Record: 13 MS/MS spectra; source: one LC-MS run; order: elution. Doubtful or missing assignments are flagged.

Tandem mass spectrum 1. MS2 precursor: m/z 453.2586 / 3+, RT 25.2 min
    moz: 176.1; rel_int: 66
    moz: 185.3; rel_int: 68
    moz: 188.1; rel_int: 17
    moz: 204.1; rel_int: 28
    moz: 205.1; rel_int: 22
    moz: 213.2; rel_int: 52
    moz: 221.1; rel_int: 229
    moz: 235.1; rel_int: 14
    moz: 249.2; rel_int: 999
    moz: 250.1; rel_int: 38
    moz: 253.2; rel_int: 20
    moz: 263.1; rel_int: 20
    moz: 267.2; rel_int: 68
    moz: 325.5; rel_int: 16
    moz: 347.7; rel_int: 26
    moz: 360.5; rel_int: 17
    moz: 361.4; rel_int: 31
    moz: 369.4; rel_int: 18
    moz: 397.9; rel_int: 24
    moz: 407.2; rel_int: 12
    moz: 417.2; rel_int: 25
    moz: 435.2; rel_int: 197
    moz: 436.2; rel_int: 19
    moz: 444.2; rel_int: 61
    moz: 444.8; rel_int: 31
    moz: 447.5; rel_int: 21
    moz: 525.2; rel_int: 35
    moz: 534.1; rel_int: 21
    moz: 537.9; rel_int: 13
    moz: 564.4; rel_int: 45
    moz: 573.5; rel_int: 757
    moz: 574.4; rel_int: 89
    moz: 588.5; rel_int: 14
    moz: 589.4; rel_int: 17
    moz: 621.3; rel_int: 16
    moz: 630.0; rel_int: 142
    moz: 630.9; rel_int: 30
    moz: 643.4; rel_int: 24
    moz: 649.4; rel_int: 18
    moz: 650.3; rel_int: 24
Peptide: VLARPVTGPREY, probability 99%
Modified residues: none
Intensity explained: 38%
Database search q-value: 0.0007
From protein: EGF-containing fibulin-like extracellular matrix protein 2 (EFEMP2, O95967)
Protein positions: 400-411
Observed mass: 1356.754 Da
Assigned peaks:
y10^2: 573.5
b4^2: 221.1
y11^2: 630.0
a2: 185.3
b2: 213.2
b8^2: 397.9

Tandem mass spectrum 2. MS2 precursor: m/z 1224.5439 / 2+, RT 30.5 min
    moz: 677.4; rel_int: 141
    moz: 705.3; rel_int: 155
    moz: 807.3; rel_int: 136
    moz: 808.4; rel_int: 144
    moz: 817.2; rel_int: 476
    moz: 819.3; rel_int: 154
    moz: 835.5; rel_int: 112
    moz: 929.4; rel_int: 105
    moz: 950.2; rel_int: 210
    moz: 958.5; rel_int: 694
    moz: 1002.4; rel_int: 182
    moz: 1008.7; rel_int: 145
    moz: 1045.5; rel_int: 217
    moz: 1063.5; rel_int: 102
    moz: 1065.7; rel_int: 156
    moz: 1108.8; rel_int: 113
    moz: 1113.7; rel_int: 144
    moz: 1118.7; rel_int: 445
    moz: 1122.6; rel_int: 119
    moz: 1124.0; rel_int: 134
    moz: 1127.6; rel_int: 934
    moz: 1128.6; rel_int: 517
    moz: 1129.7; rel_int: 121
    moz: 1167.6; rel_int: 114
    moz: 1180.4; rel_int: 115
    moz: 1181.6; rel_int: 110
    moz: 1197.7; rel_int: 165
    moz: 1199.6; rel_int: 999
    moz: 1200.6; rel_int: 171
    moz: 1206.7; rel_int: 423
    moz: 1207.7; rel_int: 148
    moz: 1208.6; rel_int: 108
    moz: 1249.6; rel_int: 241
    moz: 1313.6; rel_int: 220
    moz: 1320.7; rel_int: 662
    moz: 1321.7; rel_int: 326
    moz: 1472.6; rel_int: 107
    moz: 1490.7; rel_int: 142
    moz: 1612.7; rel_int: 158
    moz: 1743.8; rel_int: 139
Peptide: NSGSSGTGSTGNQNPGSPRPGSTGTW, probability 90%
Modified residues: none
Intensity explained: 42%
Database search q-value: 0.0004
From protein: Fibrinogen alpha chain (FGA, P02671)
Protein positions: 335-360
Observed mass: 2447.073 Da
Assigned peaks:
y12: 1199.6
y9: 958.5
b14: 1249.6
y13: 1313.6
y10: 1045.5
y12+i: 1200.6
y16: 1612.7
y7: 705.3
b10-NH3: 819.3
y21^2: 1008.7
a10: 808.4
b17: 1490.7
b19: 1743.8
y24^2: 1124.0
b25^2: 1122.6
y25^2: 1167.6
b17-H2O: 1472.6
y19^2: 929.4

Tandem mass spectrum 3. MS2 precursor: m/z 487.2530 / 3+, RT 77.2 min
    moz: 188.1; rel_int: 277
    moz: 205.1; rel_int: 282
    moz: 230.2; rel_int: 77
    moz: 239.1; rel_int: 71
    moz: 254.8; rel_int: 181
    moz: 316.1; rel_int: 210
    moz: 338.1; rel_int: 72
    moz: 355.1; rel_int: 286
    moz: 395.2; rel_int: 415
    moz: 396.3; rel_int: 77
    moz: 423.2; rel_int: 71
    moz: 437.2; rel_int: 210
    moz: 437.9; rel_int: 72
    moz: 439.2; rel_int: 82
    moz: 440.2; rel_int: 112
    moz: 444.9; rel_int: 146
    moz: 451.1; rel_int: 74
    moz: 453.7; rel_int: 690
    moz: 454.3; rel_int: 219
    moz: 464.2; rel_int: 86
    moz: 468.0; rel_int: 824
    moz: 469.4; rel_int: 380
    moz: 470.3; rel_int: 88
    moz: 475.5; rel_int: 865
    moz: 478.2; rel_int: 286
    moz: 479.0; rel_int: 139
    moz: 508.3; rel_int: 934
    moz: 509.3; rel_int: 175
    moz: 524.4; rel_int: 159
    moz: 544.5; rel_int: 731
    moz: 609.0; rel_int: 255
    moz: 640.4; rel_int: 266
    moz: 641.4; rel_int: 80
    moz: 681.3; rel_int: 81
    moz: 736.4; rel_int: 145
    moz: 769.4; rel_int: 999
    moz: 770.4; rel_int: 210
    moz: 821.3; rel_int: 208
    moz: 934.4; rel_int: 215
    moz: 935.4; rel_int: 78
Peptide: ENELTHDIITKF, probability 99%
Modified residues: none
Intensity explained: 38%
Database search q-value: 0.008
From protein: Alpha-1-antitrypsin (SERPINA1, P01009)
Protein positions: 288-299
Observed mass: 1458.737 Da
Assigned peaks:
y4: 508.3
y9^2: 544.5
y3: 395.2
b3-H2O: 355.1
y10^2: 609.0
b8-H2O: 934.4
y7^2: 437.2
b7-H2O: 821.3
y4^2: 254.8
y4+i: 509.3
b9-H2O^2: 524.4
y6: 736.4
y8-H2O^2: 479.0
y3+i: 396.3

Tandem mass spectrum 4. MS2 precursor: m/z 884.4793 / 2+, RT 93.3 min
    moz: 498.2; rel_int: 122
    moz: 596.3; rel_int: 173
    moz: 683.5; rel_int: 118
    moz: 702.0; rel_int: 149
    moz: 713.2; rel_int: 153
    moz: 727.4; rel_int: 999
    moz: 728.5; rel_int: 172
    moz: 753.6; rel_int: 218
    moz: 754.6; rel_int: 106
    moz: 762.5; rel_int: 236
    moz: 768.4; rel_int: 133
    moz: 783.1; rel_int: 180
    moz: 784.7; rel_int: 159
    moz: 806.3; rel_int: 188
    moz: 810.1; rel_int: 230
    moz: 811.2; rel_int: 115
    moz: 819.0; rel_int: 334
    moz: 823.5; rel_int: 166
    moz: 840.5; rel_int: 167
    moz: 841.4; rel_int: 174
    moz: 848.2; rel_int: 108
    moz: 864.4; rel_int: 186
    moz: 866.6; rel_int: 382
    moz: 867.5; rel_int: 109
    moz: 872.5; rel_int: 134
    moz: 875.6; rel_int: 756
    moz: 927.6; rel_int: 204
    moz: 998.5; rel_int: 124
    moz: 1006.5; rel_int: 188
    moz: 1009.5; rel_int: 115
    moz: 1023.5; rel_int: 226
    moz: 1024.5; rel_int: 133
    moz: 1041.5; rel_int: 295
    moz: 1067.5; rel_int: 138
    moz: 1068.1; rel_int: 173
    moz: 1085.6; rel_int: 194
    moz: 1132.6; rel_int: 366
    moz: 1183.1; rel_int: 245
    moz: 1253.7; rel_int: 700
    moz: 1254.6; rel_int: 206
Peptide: QASDLPASASLPAKADLL, probability 99%
Modified residues: none
Intensity explained: 53%
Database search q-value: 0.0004
From protein: Amino acid transporter heavy chain SLC3A2 (SLC3A2, P08195)
Protein positions: 579-596
Observed mass: 1766.944 Da
Assigned peaks:
y7: 727.4
p-H2O^2: 875.6
y13: 1253.7
b17^2: 819.0
b11: 1041.5
b16^2: 762.5
b11-H2O: 1023.5
y13+i: 1254.6
y9: 927.6
y11: 1085.6
b9: 841.4
y7+i: 728.5
y8: 840.5
y10: 998.5
b5-NH3: 498.2

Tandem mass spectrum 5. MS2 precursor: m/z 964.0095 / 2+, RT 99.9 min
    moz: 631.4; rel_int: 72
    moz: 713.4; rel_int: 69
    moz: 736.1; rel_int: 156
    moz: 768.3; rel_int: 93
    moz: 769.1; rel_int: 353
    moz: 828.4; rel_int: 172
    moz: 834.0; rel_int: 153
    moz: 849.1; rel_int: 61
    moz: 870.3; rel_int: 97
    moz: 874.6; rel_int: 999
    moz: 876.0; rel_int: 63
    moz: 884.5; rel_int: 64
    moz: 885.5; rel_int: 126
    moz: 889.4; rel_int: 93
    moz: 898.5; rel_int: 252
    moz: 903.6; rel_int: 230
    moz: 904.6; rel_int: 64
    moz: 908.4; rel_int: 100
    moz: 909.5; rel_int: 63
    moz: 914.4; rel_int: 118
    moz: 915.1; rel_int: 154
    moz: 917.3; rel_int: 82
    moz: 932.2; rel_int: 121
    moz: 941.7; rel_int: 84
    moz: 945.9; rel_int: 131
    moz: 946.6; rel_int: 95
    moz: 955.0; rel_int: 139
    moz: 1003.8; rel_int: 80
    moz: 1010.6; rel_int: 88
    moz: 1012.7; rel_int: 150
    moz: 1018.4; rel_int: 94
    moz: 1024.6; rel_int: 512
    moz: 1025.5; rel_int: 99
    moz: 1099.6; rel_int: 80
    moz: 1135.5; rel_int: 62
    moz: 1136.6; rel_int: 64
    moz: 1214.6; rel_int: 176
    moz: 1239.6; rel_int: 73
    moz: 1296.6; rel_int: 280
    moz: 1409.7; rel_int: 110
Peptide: FLTGVLGSQPVGGQAHM(ox)VL, probability 90%
Modified residues: oxidation on M17
Intensity explained: 41%
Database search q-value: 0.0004
From protein: Vitamin K-dependent protein Z (PROZ, P22891)
Protein positions: 366-384
Observed mass: 1926.004 Da
Assigned peaks:
y10: 1024.6
y13: 1296.6
b18^2: 898.5
b9: 903.6
y8: 828.4
y17^2: 834.0
p-H2O^2: 955.0
b9-H2O: 885.5
y14: 1409.7
y10+i: 1025.5
b11: 1099.6
y12: 1239.6
b6: 631.4
b9+i: 904.6
y11-NH3: 1135.5
b17^2: 849.1

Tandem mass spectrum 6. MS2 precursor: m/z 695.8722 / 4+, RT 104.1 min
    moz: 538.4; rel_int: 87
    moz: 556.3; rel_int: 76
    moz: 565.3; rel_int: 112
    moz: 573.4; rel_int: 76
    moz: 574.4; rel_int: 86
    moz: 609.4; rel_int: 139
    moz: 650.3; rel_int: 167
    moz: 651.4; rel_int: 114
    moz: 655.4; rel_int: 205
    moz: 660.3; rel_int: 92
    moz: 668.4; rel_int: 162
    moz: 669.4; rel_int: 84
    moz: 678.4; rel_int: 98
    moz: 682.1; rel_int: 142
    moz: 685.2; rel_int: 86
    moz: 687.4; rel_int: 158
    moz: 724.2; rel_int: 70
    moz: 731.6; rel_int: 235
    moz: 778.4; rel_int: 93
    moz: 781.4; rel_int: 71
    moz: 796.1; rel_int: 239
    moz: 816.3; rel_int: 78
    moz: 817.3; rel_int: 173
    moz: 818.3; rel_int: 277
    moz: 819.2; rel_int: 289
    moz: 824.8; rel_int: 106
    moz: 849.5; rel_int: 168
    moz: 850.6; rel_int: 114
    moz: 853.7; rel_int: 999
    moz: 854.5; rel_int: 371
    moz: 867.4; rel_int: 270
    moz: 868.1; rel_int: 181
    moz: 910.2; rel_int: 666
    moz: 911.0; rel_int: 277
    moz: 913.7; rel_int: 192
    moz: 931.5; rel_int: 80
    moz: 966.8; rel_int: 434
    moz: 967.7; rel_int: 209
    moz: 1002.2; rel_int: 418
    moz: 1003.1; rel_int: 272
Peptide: TSIRRTMSEVGGSVEDLIAKGPVSKY, probability 99%
Modified residues: none
Intensity explained: 45%
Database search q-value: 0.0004
From protein: Cathepsin D (CTSD, P07339)
Protein positions: 30-55
Observed mass: 2779.460 Da
Assigned peaks:
b16^2: 853.7
b17^2: 910.2
b18^2: 966.8
b19^2: 1002.2
b15^2: 796.1
b14^2: 731.6
y8: 849.5
y6: 650.3
b13^2: 682.1
y8+i: 850.6
y7: 778.4

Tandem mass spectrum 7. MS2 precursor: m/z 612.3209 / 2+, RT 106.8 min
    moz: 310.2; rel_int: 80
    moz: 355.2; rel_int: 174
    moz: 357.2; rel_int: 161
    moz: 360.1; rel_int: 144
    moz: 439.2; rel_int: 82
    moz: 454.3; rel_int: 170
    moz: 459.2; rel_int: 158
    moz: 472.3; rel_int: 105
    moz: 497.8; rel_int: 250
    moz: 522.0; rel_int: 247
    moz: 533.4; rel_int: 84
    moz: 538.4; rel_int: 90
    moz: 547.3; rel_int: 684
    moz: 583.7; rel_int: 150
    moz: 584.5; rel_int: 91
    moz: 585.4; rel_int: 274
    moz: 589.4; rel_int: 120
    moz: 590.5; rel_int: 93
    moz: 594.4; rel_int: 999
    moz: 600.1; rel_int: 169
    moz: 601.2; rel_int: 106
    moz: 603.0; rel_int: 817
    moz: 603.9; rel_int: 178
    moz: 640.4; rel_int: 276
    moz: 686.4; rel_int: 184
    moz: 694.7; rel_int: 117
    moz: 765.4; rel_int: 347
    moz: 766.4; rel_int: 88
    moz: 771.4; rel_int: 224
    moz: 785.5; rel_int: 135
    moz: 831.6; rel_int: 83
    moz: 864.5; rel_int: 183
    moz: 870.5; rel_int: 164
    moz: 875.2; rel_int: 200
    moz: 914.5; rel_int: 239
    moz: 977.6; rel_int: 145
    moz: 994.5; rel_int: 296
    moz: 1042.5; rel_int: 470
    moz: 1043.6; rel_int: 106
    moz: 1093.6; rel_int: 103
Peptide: DMLVNIVEKY, probability 99%
Modified residues: none
Intensity explained: 40%
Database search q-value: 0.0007
From protein: Bleomycin hydrolase (BLMH, Q13867)
Protein positions: 148-157
Observed mass: 1222.627 Da
Assigned peaks:
p-H2O^2: 603.0
b9: 1042.5
y6: 765.4
b9^2: 522.0
b8: 914.5
b6: 686.4
y7: 864.5
b4: 459.2
y8: 977.6
b3: 360.1
b7: 785.5
b9+i: 1043.6
y4: 538.4
y6+i: 766.4
y3: 439.2
y2: 310.2

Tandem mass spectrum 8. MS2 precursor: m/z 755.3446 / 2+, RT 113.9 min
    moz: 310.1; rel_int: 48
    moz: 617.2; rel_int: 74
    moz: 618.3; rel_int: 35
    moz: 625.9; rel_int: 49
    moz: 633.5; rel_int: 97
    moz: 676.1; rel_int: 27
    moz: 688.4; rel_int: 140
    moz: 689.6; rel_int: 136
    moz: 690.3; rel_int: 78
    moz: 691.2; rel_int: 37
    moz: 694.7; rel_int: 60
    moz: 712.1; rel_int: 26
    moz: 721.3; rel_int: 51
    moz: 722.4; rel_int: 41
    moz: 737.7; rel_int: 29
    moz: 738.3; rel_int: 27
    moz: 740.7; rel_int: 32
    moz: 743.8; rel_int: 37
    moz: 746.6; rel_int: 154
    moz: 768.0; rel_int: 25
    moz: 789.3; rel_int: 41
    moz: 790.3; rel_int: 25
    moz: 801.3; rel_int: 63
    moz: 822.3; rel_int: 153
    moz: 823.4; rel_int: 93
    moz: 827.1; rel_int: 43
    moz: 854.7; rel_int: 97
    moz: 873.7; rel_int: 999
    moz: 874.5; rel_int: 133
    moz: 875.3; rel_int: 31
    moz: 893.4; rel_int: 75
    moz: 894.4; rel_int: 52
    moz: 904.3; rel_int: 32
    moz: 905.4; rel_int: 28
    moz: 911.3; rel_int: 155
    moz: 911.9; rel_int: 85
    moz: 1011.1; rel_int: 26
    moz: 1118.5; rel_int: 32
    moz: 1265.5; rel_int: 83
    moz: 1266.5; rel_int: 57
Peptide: MQEDLATDDVM(ox)LL, probability 99%
Modified residues: oxidation on M11
Intensity explained: 31%
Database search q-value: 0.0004
Observed mass: 1508.675 Da
Assigned peaks:
p-H2O^2: 746.6
y7: 822.3
b6: 688.4
y7+i: 823.4
b11: 1265.5
y8: 893.4
b5: 617.2
b11+i: 1266.5
y8+i: 894.4
y6: 721.3
b7: 789.3
b5+i: 618.3
b10: 1118.5
b8: 904.3
b7+i: 790.3

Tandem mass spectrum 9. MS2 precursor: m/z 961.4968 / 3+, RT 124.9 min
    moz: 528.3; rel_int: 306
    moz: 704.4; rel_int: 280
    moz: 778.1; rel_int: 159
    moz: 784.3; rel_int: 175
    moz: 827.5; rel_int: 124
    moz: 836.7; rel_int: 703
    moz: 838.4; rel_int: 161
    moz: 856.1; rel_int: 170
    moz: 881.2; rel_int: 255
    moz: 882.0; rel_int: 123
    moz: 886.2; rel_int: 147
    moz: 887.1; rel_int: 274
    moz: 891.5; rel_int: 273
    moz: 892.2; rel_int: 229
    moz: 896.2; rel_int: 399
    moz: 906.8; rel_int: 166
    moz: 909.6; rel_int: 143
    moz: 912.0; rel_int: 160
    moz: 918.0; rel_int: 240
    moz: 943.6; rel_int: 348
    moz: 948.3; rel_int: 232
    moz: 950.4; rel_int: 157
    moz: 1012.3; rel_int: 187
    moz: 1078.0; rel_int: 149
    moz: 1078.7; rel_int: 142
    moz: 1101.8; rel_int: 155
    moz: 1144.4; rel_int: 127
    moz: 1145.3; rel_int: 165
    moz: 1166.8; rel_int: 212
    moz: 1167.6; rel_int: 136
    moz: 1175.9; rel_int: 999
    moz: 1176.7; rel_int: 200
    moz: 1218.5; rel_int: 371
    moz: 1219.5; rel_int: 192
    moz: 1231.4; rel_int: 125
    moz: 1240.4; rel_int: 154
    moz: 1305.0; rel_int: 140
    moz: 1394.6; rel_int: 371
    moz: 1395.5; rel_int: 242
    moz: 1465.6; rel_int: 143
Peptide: NC(cam)EEPTEKLPFPIIDDRNRELAIL, probability 90%
Modified residues: carbamidomethylation on C2
Intensity explained: 33%
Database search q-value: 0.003
From protein: Peroxiredoxin-6 (PRDX6, P30041)
Protein positions: 90-113
Observed mass: 2881.469 Da
Assigned peaks:
y20^2: 1175.9
b20-H2O^2: 1218.5
y15^2: 891.5
y16^2: 948.3
y20-H2O^2: 1166.8
y17^2: 1012.3
y20^3: 784.3
b16^2: 950.4
y21^2: 1240.4
y22^2: 1305.0
y21-H2O^2: 1231.4
y21^3: 827.5

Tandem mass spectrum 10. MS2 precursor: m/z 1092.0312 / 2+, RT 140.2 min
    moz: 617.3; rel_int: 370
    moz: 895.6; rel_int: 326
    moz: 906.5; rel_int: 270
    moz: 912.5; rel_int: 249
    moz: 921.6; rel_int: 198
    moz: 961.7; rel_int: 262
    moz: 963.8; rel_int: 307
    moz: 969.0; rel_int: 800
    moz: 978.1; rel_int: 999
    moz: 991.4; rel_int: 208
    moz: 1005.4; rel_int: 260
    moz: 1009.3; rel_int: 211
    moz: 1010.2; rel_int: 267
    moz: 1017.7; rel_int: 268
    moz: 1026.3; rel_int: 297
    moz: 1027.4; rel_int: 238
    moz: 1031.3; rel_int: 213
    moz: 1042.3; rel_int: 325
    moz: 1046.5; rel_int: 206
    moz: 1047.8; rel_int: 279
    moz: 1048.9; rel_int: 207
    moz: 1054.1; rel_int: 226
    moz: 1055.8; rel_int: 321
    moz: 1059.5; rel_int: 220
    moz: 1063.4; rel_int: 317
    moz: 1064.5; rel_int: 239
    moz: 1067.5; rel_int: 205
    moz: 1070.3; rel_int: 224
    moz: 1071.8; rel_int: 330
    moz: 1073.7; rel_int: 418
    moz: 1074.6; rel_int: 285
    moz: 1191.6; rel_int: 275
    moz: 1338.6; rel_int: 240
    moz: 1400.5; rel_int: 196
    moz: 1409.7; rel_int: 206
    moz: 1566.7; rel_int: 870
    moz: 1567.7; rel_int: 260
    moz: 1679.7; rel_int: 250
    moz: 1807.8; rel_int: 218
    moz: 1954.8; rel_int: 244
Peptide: GAC(cam)KSIPTC(cam)TDFEVIQFPL, probability 99%
Modified residues: carbamidomethylation on C3 and carbamidomethylation on C9
Intensity explained: 33%
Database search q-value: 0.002
From protein: SPARC-like protein 1 (SPARCL1, Q14515)
Protein positions: 507-525
Observed mass: 2182.048 Da
Assigned peaks:
b17^2: 978.1
y13: 1566.7
y5 or b6: 617.3
y18^2: 1063.4
b11 or y10-NH3: 1191.6
y13+i: 1567.7
b15 or y14: 1679.7
b17: 1954.8
b12: 1338.6
b16: 1807.8

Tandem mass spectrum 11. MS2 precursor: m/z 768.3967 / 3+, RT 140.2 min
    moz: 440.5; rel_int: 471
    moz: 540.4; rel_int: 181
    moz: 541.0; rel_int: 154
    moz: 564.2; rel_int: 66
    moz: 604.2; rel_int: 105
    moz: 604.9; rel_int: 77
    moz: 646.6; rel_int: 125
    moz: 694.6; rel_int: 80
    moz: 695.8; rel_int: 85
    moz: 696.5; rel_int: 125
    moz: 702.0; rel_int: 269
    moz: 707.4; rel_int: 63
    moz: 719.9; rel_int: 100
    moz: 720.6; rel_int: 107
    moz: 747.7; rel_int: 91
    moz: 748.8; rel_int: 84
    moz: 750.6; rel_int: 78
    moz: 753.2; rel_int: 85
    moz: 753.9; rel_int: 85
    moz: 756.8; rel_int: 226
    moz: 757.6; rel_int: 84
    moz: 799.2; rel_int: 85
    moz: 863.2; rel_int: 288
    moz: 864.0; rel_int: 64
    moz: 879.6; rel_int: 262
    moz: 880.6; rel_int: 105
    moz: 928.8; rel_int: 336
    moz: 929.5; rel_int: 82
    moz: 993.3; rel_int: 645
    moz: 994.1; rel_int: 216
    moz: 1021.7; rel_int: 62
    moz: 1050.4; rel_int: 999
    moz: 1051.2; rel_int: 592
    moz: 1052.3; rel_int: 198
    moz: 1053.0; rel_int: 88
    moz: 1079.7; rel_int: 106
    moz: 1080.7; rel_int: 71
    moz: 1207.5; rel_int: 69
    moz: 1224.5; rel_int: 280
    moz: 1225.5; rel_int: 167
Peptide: SLPKLDKIAIPDFGTGAMENW, probability 99%
Modified residues: none
Intensity explained: 51%
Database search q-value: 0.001
From protein: Glutamyl aminopeptidase (ENPEP, Q07075)
Protein positions: 342-362
Observed mass: 2302.168 Da
Assigned peaks:
b20^2: 1050.4
b19^2: 993.3
b18^2: 928.8
b17^2: 863.2
y11: 1224.5
y19^3: 702.0
b10^2: 540.4
y11+i: 1225.5
b12^2: 646.6
b10: 1079.7
b13^2: 719.9
b15^2: 799.2
b10+i: 1080.7
y11-NH3: 1207.5
y6: 707.4

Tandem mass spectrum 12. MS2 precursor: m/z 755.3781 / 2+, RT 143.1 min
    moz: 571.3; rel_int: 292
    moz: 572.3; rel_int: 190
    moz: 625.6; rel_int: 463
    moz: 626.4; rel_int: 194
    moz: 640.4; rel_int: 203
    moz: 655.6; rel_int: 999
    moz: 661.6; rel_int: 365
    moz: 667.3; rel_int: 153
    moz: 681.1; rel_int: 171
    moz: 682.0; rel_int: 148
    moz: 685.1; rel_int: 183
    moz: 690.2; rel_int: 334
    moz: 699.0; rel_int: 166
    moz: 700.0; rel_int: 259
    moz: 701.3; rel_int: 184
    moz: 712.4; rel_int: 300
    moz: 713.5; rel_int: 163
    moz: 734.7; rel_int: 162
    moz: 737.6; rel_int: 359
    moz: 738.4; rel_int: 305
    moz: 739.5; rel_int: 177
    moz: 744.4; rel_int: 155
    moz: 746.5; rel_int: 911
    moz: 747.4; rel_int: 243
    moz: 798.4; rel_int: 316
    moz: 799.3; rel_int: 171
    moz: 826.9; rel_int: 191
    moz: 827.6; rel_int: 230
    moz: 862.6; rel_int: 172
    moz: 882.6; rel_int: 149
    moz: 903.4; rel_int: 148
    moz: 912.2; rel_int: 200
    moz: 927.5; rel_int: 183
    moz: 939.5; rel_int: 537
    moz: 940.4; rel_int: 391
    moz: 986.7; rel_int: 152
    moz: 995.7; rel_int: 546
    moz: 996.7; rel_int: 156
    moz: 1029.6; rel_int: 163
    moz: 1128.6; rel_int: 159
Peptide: VASLAEPDFVVTDF, probability 60%; alternatively something else, probability 40%
Observed mass: 1508.742 Da
Assigned peaks:
p-H2O^2: 746.5
y8: 939.5
y8+i: 940.4
b6: 571.3
b10: 1029.6
b11: 1128.6

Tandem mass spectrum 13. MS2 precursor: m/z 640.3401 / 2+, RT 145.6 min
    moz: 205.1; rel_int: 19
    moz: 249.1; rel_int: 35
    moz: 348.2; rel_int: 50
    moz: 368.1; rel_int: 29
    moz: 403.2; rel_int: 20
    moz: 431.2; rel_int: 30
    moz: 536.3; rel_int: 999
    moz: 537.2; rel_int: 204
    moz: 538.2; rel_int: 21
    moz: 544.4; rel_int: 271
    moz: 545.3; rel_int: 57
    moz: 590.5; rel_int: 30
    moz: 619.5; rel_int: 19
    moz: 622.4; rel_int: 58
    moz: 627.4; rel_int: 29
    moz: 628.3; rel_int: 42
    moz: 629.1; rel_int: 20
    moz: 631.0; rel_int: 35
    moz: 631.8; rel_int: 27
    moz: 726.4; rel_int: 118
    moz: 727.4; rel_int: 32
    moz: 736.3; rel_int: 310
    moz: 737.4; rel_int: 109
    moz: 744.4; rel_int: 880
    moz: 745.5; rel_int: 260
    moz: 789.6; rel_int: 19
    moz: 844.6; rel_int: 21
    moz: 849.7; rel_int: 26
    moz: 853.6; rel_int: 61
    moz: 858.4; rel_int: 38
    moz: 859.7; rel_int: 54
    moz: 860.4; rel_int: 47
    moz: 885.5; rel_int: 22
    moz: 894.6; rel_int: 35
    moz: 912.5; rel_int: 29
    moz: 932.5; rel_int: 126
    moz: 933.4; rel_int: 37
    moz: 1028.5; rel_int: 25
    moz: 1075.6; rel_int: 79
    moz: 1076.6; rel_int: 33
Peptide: TFVPVTVPAYW, probability 99%
Modified residues: none
Intensity explained: 87%
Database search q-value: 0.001
From protein: Napsin-A (NAPSA, O96009)
Protein positions: 248-258
Observed mass: 1278.666 Da
Assigned peaks:
y4: 536.3
b7: 744.4
y6: 736.3
b5: 544.4
b7+i: 745.5
y4+i: 537.2
y8: 932.5
b7-H2O: 726.4
y6+i: 737.4
b10: 1075.6
b5+i: 545.3
b3: 348.2
b6-NH3: 628.3
y8+i: 933.4
b2: 249.1
b9-H2O: 894.6
b10+i: 1076.6
b7-H2O+i: 727.4
y2: 368.1
b6-H2O: 627.4
b9: 912.5
b6-NH3+i: 629.1
y1: 205.1

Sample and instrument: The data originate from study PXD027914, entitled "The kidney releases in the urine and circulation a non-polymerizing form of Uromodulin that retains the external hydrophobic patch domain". Species: Homo sapiens. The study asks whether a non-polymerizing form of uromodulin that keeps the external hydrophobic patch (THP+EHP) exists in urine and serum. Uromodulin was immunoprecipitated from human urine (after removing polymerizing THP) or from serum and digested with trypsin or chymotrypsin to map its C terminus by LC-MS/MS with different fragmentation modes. Experimental condition: method: Orbitrap Fusion Lumos, chymotrypsin digest, CID. The protease used was chymotrypsin. Dissociation method: CID. The fragment scans are low resolution (about ±0.5 m/z).